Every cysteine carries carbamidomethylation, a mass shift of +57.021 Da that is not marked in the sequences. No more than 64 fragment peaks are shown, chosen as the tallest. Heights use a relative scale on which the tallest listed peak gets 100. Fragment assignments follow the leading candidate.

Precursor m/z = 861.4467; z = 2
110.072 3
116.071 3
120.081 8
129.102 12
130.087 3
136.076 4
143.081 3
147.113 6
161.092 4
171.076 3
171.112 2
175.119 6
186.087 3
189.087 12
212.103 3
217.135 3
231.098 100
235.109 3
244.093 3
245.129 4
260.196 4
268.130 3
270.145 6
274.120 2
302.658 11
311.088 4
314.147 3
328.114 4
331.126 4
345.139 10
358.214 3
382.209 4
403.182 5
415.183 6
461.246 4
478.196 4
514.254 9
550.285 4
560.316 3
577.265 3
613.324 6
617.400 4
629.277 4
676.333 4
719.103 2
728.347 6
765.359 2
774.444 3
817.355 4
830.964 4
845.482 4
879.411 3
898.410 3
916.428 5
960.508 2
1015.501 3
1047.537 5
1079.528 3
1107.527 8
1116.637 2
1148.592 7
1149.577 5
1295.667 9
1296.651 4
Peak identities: immonium F 120.081; y1+ 175.119; b4+ 314.147; y4+ 461.246; y5+ 560.316; y7+ 774.444; y8+ 845.482; y9+ 960.508; y10+ 1047.537; y11+ 1148.592; y12+ 1295.667
Sequence: AGQGLFTSDATLVTNAR
Certainty: 0.90
PTMs: none; Monoisotopic mass: 1720.8744 Da; Precursor error: +2.6 ppm; Matched intensity: 14%; Bond coverage: 10 of 16; Protein's organism: Brachypodium distachyon; Observed mass: 1720.879 Da; Order not shown by the fragments: A1-G4, T11-L12, T14-A16

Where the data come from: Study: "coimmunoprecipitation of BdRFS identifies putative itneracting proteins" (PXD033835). The specimen is from Brachypodium distachyon. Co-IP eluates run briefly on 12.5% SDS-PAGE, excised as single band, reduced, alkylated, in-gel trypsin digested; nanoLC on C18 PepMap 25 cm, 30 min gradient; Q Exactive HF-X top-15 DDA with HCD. The proteins underwent trypsin digestion. Fragmentation was done with HCD.